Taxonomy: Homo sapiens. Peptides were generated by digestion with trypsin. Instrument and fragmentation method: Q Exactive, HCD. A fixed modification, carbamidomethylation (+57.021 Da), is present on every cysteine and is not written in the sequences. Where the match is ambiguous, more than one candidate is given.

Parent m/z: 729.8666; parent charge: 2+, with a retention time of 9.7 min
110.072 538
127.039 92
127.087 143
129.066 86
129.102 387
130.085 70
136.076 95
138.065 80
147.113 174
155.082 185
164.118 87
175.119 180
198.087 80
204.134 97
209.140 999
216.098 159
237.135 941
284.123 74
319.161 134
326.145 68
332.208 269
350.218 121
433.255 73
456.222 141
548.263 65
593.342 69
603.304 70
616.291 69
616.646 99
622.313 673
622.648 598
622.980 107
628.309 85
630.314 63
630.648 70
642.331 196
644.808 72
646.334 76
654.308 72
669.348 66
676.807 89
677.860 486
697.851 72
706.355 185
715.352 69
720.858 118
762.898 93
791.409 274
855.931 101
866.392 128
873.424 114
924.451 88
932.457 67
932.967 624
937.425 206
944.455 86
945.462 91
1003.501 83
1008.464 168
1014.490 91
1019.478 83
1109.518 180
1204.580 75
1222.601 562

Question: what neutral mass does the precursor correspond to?
A neutral mass of 1457.719 Da follows from (m/z − 1.00728) × 2.

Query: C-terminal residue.
It is lysine (K).

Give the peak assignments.
147.11 (y1), 204.13 (y2), 319.16 (y3), 456.22 (y4), 866.39 (y7), 937.43 (y8), 1008.46 (y9), 1109.52 (y10), 1222.60 (y11), 237.14 (b2), 350.22 (b3), 593.34 (b6), 1003.50 (b9), 628.31 (b11(2+)), 129.10 (y1-H2O), 130.09 (y1-NH3), 1204.58 (y11-H2O), 332.21 (b3-H2O), 433.26 (b4-H2O), 209.14 (a2), 720.86 (prec-H2O(2+)), 110.07 (Imm-H)

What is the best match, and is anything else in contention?
HVLTAAHCIHDGK [confident]

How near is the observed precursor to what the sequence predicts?
Using the theoretical m/z of 729.8672, one obtains an error of -0.8 ppm.

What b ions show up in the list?
b2, b3, b6, b9 and b11.

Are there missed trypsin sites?
No missed sites.

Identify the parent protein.
Serine protease 23 (PRSS23, O95084), residues 169 to 181.